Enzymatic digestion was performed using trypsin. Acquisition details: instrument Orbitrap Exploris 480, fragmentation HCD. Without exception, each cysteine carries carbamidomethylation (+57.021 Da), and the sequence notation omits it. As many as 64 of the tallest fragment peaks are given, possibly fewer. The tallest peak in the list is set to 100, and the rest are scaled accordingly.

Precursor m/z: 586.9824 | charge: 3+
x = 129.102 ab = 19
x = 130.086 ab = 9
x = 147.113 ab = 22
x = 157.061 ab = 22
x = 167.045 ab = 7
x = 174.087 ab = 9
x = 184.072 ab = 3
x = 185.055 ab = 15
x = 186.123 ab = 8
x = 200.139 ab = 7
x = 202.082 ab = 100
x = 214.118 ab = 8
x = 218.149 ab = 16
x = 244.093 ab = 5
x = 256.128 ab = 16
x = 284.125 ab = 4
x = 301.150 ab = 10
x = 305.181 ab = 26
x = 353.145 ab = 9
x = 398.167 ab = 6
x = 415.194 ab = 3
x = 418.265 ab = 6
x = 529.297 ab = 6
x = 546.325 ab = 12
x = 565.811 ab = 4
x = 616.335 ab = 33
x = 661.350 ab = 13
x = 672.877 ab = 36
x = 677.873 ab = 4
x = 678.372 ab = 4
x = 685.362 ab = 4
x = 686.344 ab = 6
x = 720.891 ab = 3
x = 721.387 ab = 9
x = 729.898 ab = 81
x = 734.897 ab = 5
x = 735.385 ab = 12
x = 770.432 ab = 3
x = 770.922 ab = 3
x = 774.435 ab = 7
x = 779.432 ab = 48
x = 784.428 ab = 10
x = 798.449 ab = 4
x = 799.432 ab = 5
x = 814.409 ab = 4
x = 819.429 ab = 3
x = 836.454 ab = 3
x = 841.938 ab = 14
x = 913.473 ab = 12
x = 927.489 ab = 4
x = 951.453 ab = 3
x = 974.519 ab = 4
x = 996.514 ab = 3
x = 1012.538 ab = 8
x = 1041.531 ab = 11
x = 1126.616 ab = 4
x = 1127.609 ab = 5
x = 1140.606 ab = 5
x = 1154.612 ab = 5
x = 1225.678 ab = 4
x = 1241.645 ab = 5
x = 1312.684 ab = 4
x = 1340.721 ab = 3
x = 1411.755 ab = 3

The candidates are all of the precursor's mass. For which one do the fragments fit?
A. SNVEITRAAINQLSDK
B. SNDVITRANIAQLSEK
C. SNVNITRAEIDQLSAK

The answer is C, SNVNITRAEIDQLSAK. Matching b and y ions: 6 for A, 4 for B and 17 for C.

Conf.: very high
Marked peaks:
129.102,y1-H2O
130.086,y1-NH3
147.113,y1
174.087,a2
184.072,b2-H2O
185.055,b2-NH3
186.123,internal NV-CO
200.139,y2-H2O
202.082,b2
214.118,internal NV
218.149,y2
244.093,internal DQ
284.125,b3-NH3
301.150,b3
305.181,y3
398.167,b4-NH3
415.194,b4
418.265,y4
529.297,y5-NH3
546.325,y5
565.811,y10^2+
616.335,y11^2+
661.350,y6
672.877,y12^2+
720.891,y13-H2O^2+
721.387,y13-NH3^2+
729.898,y13^2+
770.432,y14-H2O^2+
770.922,y14-NH3^2+
774.435,y7
779.432,y14^2+
836.454,y15^2+
974.519,y9